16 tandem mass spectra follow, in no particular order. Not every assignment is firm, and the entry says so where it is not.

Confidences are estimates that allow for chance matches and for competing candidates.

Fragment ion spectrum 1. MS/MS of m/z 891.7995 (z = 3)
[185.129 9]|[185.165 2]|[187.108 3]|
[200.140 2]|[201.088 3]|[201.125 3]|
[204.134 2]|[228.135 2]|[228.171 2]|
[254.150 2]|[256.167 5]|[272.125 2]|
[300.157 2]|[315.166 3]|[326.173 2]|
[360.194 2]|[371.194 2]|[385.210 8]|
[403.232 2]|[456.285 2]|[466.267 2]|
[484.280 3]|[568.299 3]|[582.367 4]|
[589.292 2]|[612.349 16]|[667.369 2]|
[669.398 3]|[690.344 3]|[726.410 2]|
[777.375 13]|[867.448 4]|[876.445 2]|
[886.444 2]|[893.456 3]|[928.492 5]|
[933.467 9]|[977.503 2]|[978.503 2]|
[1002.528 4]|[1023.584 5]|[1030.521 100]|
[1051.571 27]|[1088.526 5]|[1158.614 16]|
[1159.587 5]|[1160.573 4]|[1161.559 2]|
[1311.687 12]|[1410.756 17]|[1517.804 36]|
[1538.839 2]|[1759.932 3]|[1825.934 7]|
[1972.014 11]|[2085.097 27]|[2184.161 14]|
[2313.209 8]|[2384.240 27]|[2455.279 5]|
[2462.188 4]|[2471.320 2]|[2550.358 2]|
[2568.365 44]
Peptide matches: no reliable match

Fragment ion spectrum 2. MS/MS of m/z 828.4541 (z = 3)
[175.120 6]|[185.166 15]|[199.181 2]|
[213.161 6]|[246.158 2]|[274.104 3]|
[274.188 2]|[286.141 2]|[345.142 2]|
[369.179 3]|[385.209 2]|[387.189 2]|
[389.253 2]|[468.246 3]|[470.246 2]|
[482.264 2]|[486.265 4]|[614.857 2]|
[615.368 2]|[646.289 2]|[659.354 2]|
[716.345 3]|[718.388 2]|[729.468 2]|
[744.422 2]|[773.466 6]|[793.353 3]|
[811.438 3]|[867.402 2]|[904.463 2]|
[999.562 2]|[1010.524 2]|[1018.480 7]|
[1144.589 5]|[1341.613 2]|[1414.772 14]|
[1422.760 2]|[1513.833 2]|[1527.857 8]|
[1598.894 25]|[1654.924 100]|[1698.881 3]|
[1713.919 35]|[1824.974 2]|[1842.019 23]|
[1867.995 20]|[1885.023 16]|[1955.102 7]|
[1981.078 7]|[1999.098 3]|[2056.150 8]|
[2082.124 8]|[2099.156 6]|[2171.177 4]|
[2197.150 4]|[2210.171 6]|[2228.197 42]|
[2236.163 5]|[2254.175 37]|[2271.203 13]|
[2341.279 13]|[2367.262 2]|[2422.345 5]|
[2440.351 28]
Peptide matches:
- VLGDTIK(+43.01)DALGENILDRVETIR [90%]
PTMs: carbamylation on K7
Calculated monoisotopic mass: 2482.3391 Da
Mass error: +0.5 ppm
Protein: Phosphoenolpyruvate carboxylase (ppc, A0AAW6NL08)
What each peak is:
175.120,y1
389.253,y3
773.466,y6
614.857,y10++
1414.772,y12
1527.857,y13
1598.894,y14
1713.919,y15
1885.023,y16
999.562,y17++
2099.156,y18
2271.203,y20
213.161,b2
385.209,b4
1867.995,y16-NH3
1981.078,y17-NH3
2082.124,y18-NH3
2197.150,y19-NH3
2254.175,y20-NH3
2367.262,y21-NH3
468.246,b5-H2O
470.246,b9-NH3++
185.166,a2
274.104,int(GDT)
286.141,int(LGD)
387.189,int(LGDT)

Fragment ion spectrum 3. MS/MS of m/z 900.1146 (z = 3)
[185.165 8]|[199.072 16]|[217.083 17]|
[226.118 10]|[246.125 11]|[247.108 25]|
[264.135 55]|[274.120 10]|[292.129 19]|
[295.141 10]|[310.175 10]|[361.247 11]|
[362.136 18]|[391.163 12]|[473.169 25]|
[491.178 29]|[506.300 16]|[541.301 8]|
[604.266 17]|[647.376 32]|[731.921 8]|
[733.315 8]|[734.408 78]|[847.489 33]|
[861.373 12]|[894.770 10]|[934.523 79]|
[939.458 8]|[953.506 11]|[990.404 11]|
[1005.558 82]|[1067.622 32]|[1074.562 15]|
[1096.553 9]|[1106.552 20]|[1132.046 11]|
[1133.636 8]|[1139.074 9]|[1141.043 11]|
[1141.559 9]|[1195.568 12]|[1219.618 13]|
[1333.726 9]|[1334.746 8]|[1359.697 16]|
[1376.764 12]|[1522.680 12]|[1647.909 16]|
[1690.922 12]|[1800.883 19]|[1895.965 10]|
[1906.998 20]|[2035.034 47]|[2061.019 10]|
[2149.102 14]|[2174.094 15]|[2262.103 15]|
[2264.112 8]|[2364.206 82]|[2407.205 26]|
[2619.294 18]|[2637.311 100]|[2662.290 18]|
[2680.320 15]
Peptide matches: unidentified

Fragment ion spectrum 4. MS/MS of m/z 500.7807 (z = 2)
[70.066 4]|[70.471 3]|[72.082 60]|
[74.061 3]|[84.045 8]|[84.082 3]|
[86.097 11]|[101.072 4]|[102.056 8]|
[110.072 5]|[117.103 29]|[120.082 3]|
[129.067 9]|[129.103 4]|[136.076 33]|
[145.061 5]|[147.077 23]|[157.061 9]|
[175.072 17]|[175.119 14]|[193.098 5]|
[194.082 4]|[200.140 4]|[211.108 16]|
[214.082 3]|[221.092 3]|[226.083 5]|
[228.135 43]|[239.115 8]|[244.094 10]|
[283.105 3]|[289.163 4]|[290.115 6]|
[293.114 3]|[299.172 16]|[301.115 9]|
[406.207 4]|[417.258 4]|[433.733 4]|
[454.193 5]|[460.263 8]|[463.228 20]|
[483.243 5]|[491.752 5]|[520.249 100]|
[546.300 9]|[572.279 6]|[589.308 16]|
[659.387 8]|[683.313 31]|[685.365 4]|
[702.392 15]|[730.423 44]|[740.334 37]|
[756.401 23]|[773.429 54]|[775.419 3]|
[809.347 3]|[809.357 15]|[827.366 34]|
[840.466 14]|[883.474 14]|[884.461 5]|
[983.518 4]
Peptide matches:
- VQAIEK(+43.01)NR [90%]
PTMs: carbamylation on K6
Calculated monoisotopic mass: 999.5461 Da
Mass error: +0.7 ppm
Protein: ATP-dependent protease ATPase subunit HslU (hslU, A0A144L5S5)
What each peak is:
175.119,y1
289.163,y2
460.263,y3
589.308,y4
702.392,y5
773.429,y6
228.135,b2
299.172,b3
572.279,y4-NH3
685.365,y5-NH3
756.401,y6-NH3
883.474,y7-H2O
884.461,y7-NH3
211.108,b2-NH3
200.140,a2
72.082,immonium V
84.045,immonium E-H2O
86.097,immonium L/I
101.072,immonium Q
102.056,immonium E

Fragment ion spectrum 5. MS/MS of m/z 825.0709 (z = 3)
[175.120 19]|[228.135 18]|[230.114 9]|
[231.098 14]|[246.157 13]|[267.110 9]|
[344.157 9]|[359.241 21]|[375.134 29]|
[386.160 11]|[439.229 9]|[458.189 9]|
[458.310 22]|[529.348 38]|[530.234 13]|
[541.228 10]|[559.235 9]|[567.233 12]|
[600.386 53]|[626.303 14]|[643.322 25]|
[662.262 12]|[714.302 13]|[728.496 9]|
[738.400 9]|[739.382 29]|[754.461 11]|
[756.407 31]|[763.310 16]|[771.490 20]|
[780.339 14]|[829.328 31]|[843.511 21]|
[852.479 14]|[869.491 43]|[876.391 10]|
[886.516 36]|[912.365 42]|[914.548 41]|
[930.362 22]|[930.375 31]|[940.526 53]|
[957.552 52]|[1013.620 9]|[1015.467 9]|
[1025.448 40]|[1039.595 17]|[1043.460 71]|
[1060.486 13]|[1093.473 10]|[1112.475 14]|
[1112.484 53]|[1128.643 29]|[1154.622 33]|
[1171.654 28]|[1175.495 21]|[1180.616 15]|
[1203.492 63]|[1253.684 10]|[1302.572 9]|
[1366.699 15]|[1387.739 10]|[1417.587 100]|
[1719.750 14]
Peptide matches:
- HEHYFDTLC(+57.02)VDVADK(+43.01)AAVLAR [90%]
PTMs: carbamidomethylation on C9 and carbamylation on K15
Calculated monoisotopic mass: 2472.1856 Da
Mass error: +2.1 ppm
Protein: Glycine dehydrogenase (decarboxylating) (gcvP, A0A7H8UD56)
What each peak is:
175.120,y1
246.157,y2
359.241,y3
458.310,y4
529.348,y5
600.386,y6
771.490,y7
886.516,y8
957.552,y9
1171.654,y11
267.110,b2
567.233,b4
714.302,b5
829.328,b6
930.375,b7
1043.460,b8
1203.492,b9
1302.572,b10
1417.587,b11
754.461,y7-NH3
869.491,y8-NH3
940.526,y9-NH3
1039.595,y10-NH3
1154.622,y11-NH3
1253.684,y12-NH3
386.160,b3-H2O
912.365,b7-H2O
1025.448,b8-H2O
1015.467,a8
1175.495,a9
375.134,int(C(+57.02)VD)

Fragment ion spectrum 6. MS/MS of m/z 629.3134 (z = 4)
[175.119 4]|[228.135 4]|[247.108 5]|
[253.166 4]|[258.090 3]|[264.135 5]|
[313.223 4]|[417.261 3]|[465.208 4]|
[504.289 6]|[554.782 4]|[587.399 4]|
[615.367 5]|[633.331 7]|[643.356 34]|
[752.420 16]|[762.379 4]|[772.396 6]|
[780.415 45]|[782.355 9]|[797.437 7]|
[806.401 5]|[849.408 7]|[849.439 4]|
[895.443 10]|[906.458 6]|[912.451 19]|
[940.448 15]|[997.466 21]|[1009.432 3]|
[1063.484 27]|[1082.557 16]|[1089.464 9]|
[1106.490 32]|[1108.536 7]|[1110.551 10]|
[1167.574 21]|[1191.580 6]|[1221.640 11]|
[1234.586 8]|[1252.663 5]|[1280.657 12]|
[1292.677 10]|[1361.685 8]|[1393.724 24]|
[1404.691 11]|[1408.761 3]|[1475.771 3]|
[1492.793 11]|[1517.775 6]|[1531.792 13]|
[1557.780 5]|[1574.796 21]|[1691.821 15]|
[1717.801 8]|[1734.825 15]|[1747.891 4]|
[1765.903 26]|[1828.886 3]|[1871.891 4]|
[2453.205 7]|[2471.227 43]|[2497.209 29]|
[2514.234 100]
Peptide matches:
- IRFPEHC(+57.02)GIGIKPC(+57.02)SEEGTK(+43.01)R [85%]
PTMs: carbamidomethylation on C7, carbamidomethylation on C14 and carbamylation on K20
Calculated monoisotopic mass: 2513.2267 Da
Mass error: -0.9 ppm
What each peak is:
175.119,y1
504.289,y4
633.331,y5
762.379,y6
849.408,y7
1009.432,y8
1106.490,y9
1234.586,y10
1404.691,y12
1517.775,y13
1574.796,y14
1734.825,y15
1871.891,y16
417.261,b3
643.356,b5
780.415,b6
940.448,b7
997.466,b8
1110.551,b9
1167.574,b10
1280.657,b11
1408.761,b12
1089.464,y9-NH3
1557.780,y14-NH3
1717.801,y15-NH3
253.166,b2-NH3
752.420,a6
912.451,a7
1082.557,a9
1252.663,a11
2514.234,precursor
228.135,int(GIG)

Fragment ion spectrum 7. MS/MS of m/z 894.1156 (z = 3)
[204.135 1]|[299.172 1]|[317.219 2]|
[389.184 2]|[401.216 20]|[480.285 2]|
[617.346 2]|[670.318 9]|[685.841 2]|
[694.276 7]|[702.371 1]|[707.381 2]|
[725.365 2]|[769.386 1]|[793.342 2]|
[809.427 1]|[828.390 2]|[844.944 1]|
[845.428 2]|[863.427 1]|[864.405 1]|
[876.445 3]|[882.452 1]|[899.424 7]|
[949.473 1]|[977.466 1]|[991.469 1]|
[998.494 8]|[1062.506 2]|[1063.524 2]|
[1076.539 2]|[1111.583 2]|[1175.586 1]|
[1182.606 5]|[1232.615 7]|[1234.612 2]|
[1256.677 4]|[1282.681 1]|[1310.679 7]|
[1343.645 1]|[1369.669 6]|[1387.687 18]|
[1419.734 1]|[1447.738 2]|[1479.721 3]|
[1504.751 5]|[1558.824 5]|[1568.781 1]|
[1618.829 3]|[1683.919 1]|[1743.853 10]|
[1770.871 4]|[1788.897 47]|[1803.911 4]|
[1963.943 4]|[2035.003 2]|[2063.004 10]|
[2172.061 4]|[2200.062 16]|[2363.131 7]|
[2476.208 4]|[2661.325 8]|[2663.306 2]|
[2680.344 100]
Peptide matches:
- AADRDAVEAVLAQHGLADC(+57.02)VHYLGK via the M+1 peak [99%]
PTMs: carbamidomethylation on C19
Calculated monoisotopic mass: 2678.3235 Da
Protein: Phosphoribosylformylglycinamidine synthase (purL, A0A7H8UE33)
What each peak is:
204.135,y2
317.219,y3
480.285,y4
617.346,y5
876.445,y7
991.469,y8
1062.506,y9
1175.586,y10
1232.615,y11
1369.669,y12
1568.781,y14
828.390,b8
899.424,b9
998.494,b10
1111.583,b11
1182.606,b12
1310.679,b13
1447.738,b14
1504.751,b15
809.427,b16++
844.944,b17++
1803.911,b18
1963.943,b19
2063.004,b20
2200.062,b21
2363.131,b22
2476.208,b23
1479.721,y13-H2O
882.452,y16-NH3++
1282.681,a13
1419.734,a14
2035.003,a20
2172.061,a21

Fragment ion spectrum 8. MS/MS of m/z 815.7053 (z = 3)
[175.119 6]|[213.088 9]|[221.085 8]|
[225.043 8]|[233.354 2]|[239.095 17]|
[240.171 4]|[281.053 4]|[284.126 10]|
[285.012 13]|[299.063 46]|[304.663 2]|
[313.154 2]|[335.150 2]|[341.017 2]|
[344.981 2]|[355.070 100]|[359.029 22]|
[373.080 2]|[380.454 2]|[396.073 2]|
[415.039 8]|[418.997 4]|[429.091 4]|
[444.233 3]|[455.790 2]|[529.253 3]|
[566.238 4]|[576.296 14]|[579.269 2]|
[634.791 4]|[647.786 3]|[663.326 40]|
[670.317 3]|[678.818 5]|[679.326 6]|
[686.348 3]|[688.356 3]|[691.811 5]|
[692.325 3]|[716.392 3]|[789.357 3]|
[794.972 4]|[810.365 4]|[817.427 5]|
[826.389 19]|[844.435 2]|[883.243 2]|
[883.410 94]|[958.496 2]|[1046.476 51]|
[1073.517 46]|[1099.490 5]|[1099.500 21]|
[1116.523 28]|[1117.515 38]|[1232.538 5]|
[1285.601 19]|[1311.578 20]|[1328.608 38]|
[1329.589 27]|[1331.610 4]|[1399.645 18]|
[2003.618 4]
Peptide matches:
- K(+43.01)LEHHAQNDPDAYGYSGALC(+57.02)R [75%]
- (+43.01)-KLEHHAQNDPDAYGYSGALC(+57.02)R [10%]
Positional isomers that this scan does not fully resolve.
What each peak is for the first candidate:
175.119,y1
335.150,y2
576.296,y5
663.326,y6
826.389,y7
883.410,y8
1046.476,y9
1117.515,y10
1232.538,y11
1329.589,y12
688.356,b5
444.233,b7++
1116.523,b9
1328.608,b11
1399.645,b12
810.365,b14++
1099.500,y10-H2O
1099.490,b9-NH3
1311.578,b11-NH3
691.811,b12-NH3++
213.088,int(DP)
284.126,int(PDA)

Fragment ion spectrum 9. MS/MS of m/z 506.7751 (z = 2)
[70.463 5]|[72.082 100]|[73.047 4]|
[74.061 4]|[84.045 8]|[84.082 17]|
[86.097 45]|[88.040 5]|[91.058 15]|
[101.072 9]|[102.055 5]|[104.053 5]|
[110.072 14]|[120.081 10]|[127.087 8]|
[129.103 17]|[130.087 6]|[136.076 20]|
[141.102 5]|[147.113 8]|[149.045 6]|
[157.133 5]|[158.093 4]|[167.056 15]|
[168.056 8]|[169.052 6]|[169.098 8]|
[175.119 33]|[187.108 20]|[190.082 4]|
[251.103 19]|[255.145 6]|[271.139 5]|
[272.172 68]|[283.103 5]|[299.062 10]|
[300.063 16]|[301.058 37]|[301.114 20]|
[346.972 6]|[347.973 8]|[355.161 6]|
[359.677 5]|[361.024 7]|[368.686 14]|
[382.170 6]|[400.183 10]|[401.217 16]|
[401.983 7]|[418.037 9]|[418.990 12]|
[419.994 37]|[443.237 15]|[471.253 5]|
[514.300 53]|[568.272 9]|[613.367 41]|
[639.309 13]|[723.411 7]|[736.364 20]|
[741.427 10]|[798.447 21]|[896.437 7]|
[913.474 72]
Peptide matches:
- VN(+0.98)GQVIEPR [99%]
PTMs: deamidation on N2
Calculated monoisotopic mass: 1011.5349 Da
Mass error: +0.7 ppm
What each peak is:
175.119,y1
272.172,y2
401.217,y3
514.300,y4
613.367,y5
741.427,y6
798.447,y7
913.474,y8
400.183,b4
158.093,y1-NH3
255.145,y2-NH3
723.411,y6-H2O
382.170,b4-H2O
187.108,a2
301.114,int(N(+0.98)GQ)
72.082,immonium V
84.045,immonium E-H2O
86.097,immonium L/I
101.072,immonium Q
102.055,immonium E

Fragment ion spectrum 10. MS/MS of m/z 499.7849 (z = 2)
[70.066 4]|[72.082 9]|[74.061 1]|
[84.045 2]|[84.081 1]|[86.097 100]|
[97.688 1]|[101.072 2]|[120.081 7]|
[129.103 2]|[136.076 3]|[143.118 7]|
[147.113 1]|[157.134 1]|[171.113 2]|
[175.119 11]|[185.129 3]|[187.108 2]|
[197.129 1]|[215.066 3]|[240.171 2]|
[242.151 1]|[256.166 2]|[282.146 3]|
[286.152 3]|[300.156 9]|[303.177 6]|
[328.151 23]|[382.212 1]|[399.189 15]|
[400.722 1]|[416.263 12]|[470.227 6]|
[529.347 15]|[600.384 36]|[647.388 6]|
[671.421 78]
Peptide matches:
- (+27.99)-DAIAALIQR [90%]
PTMs: formylation on the N-terminus
Calculated monoisotopic mass: 997.5556 Da
Mass error: -0.4 ppm
What each peak is:
175.119,y1
303.177,y2
416.263,y3
529.347,y4
600.384,y5
671.421,y6
215.066,b2
328.151,b3
399.189,b4
470.227,b5
286.152,y2-NH3
300.156,a3
157.134,int(AI-CO)
185.129,int(AI)
242.151,int(IQ)
256.166,int(AIA)
84.045,immonium Q-NH3
86.097,immonium L/I
101.072,immonium Q

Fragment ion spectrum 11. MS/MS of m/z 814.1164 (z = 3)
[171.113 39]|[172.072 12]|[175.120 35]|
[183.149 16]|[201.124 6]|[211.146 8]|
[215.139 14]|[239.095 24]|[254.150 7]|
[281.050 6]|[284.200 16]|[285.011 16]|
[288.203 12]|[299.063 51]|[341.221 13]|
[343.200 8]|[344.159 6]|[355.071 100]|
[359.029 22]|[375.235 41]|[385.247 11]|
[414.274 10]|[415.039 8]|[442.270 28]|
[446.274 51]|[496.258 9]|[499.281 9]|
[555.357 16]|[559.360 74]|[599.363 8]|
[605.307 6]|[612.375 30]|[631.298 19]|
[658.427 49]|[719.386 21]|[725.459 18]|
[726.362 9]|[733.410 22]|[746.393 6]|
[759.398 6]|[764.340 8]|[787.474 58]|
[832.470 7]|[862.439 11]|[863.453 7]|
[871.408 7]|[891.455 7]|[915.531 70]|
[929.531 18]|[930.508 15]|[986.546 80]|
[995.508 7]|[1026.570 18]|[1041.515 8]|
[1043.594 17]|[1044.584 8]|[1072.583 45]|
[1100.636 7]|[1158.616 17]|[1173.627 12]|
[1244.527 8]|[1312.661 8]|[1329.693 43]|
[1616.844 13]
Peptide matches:
- AVITGLGIVSSIGNN(+0.98)QQEVLASLR [95%]
PTMs: deamidation on N15
Calculated monoisotopic mass: 2439.3333 Da
Mass error: -2.4 ppm
What each peak is:
175.120,y1
288.203,y2
375.235,y3
446.274,y4
559.360,y5
658.427,y6
787.474,y7
915.531,y8
1043.594,y9
1158.616,y10
1329.693,y12
1616.844,y15
171.113,b2
284.200,b3
385.247,b4
442.270,b5
555.357,b6
612.375,b7
725.459,b8
1026.570,y9-NH3
1312.661,y12-NH3
414.274,a5
172.072,int(GN)
201.124,int(SI)
215.139,int(IT)
341.221,int(GLGI)

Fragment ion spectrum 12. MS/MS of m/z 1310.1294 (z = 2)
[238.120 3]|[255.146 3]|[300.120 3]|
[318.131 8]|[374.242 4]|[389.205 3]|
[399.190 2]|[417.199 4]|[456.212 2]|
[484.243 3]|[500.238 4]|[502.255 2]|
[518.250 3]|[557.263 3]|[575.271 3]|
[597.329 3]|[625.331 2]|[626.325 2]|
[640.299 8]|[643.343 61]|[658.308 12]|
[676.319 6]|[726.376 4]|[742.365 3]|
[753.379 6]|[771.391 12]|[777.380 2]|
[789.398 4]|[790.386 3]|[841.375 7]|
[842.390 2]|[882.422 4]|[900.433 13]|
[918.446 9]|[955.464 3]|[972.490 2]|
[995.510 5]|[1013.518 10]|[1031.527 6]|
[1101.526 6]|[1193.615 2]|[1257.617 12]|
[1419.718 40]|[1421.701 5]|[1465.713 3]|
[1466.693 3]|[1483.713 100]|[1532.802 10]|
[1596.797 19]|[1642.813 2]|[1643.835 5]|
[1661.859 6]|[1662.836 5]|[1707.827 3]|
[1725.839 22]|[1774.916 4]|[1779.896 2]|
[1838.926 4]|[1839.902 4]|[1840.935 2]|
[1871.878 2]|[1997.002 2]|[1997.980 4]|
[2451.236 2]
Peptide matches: no confident match

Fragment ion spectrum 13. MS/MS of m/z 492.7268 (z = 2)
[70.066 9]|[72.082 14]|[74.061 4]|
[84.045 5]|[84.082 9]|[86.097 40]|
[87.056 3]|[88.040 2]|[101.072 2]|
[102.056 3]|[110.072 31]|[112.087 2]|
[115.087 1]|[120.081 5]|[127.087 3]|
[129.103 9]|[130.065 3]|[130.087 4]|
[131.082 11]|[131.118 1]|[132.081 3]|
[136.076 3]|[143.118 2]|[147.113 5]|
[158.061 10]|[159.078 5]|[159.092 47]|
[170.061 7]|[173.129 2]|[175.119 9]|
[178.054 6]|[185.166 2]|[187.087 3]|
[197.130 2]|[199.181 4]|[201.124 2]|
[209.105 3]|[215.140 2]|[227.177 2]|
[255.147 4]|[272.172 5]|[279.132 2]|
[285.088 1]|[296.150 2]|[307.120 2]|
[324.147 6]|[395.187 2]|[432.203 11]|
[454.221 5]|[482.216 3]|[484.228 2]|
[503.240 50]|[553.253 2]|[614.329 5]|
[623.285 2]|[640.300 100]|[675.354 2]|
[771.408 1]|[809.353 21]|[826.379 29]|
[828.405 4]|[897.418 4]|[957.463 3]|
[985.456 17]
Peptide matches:
- SAWHAC(+57.02)PR [99%]
PTMs: carbamidomethylation on C6
Calculated monoisotopic mass: 983.4396 Da
Mass error: -0.5 ppm
What each peak is:
175.119,y1
272.172,y2
432.203,y3
503.240,y4
640.300,y5
826.379,y6
897.418,y7
159.078,b2
482.216,b4
553.253,b5
255.147,y2-NH3
809.353,y6-NH3
131.082,a2
454.221,a4
209.105,int(HA)
296.150,int(WH-CO)
324.147,int(WH)
395.187,int(AWH)
70.066,immonium P
110.072,immonium H
112.087,immonium R-NH3
159.092,immonium W

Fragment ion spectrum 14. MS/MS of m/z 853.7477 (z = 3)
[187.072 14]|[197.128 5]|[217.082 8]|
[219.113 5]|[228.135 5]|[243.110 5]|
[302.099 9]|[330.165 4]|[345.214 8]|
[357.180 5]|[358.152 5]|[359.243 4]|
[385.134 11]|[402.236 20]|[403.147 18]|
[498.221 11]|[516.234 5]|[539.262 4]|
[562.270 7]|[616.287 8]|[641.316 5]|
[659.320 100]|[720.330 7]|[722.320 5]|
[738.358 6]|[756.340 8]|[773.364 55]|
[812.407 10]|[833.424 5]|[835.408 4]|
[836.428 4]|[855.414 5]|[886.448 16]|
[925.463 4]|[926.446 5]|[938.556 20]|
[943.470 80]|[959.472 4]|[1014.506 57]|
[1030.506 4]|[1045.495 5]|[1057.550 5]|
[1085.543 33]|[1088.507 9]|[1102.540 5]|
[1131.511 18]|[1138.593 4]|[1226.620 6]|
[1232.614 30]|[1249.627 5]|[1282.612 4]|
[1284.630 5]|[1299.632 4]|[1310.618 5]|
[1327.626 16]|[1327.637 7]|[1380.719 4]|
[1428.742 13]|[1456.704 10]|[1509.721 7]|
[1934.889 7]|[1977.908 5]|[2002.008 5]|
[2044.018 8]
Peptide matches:
- DADTLSK(+43.01)GHYPVFAAGLNPC(+57.02)GPTK [90%]
PTMs: carbamylation on K7 and carbamidomethylation on C20
Calculated monoisotopic mass: 2558.2224 Da
Mass error: -0.4 ppm
Protein: Putative 4-hydroxy-4-methyl-2-oxoglutarate aldolase (HWQ14_06315, A0A7H8UD24)
What each peak is:
345.214,y3
402.236,y4
562.270,y5
659.320,y6
330.165,y6++
773.364,y7
886.448,y8
943.470,y9
1014.506,y10
1085.543,y11
1232.614,y12
1428.742,y14
2044.018,y19
187.072,b2
302.099,b3
403.147,b4
516.234,b5
1131.511,b10
1327.626,b12
641.316,y6-H2O
925.463,y9-H2O
926.446,y9-NH3
385.134,b4-H2O
498.221,b5-H2O
1299.632,a12
197.128,int(PV)
217.082,int(DT)
219.113,int(FA)
228.135,int(LN)
358.152,int(GHY)

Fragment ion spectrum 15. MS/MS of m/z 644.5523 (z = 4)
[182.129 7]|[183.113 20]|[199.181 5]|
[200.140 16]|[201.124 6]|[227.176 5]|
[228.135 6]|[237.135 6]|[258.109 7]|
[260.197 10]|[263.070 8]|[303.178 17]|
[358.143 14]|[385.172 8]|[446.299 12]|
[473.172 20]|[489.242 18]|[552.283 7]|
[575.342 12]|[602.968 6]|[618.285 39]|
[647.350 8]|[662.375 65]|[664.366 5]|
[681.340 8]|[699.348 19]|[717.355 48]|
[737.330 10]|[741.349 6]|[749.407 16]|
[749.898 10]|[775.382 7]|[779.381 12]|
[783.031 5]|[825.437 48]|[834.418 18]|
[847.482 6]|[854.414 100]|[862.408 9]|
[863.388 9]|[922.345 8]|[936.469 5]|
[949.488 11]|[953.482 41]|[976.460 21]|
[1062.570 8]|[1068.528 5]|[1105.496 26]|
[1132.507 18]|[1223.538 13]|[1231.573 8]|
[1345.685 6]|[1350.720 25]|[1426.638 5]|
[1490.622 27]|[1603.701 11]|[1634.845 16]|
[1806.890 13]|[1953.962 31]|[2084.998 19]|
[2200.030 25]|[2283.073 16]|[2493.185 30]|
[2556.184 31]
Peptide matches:
- QVM(+15.99)DMFGDHFGLNIVHVEGEQR via the M+1 peak [98%]
PTMs: oxidation on M3
Calculated monoisotopic mass: 2573.1791 Da
Protein: GMP synthase [glutamine-hydrolyzing] (guaA, A0A411IPQ4)
What each peak is:
303.178,y2
489.242,y4
618.285,y5
717.355,y6
854.414,y7
953.482,y8
647.350,y11++
1350.720,y12
1634.845,y14
1806.890,y16
602.968,y16+++
1953.962,y17
2084.998,y18
2200.030,y19
783.031,y20+++
228.135,b2
699.348,y6-H2O
2283.073,y20-CH4SO
358.143,b3-NH3
473.172,b4-NH3
922.345,b8-H2O
1490.622,b13-H2O
1603.701,b14-H2O
200.140,a2
237.135,int(VH)
258.109,int(EQ)
263.070,int(M(+15.99)D)

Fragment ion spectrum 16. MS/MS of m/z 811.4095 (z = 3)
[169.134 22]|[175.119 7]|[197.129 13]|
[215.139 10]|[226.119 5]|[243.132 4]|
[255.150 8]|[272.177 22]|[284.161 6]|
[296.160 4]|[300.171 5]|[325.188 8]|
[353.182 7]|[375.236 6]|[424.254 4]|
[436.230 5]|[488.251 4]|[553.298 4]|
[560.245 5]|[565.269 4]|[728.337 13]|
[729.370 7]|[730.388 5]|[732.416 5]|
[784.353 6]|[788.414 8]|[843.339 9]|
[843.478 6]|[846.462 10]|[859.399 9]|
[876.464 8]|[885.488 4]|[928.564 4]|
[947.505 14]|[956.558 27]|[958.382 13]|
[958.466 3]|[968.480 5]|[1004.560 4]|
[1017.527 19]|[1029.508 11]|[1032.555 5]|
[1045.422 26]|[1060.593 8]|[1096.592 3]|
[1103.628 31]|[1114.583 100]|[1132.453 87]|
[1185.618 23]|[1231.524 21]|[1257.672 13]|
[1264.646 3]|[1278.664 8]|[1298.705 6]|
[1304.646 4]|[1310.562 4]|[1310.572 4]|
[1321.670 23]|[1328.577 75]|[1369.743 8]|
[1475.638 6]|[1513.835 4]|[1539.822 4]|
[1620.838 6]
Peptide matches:
- VKPQVYAGLFPVSSDDYENFR via the M+1 peak [90%]
PTMs: none
Calculated monoisotopic mass: 2430.1856 Da
What each peak is:
175.119,y1
436.230,y3
565.269,y4
728.337,y5
958.382,y7
1045.422,y8
1132.453,y9
1231.524,y10
1328.577,y11
1475.638,y12
843.478,b8
956.558,b9
1103.628,b10
1310.562,y11-H2O
1369.743,b13-NH3
928.564,a9
169.134,int(PV-CO)
197.129,int(PV)
226.119,int(PQ)
284.161,int(PVS)
325.188,int(PQV)
488.251,int(PQVY)

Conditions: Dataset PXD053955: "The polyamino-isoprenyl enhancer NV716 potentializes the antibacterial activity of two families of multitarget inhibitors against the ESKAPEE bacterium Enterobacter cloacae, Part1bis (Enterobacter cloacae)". The specimen is from Enterobacter cloacae. Cells treated overnight with probe plus NV716 were bead-lysed, clicked to desthiobiotin-PEG3-azide and enriched on streptavidin. Proteins ran briefly into a NuPAGE gel and were trypsin digested. LC-MS/MS ran on a Q Exactive Plus with HCD, label-free quantification. enzyme=trypsin. The data come from Q Exactive Plus. Peaks come from MaxQuant's processed lists, in which most multiply charged fragments are given as 1+.